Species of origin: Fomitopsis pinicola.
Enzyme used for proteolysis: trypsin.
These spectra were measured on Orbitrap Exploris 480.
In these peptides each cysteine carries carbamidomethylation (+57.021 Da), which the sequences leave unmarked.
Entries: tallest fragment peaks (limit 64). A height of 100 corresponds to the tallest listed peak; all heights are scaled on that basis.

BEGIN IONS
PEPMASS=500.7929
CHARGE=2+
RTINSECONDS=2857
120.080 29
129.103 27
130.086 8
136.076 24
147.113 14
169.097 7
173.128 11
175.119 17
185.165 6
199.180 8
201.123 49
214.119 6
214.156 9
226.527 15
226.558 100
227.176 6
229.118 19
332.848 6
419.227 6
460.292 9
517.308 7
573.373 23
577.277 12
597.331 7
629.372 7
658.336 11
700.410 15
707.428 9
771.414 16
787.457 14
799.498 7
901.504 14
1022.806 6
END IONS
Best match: VNDVLTLAR (99%)
Monoisotopic mass: 999.5713 Da; Precursor error: -0.0 ppm; Intensity explained: 16%; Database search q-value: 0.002; Protein match: P-loop containing nucleoside triphosphate hydrolase protein (FOMPIDRAFT_160922, S8DVJ1); Position in protein: 196-204; Observed mass: 999.571 Da; Stretches of unproven order: D3-V4, T6-A8
Annotation:
m/z 175.119: y1
m/z 460.292: y4
m/z 573.373: y5
m/z 787.457: y7
m/z 901.504: y8
m/z 214.119: b2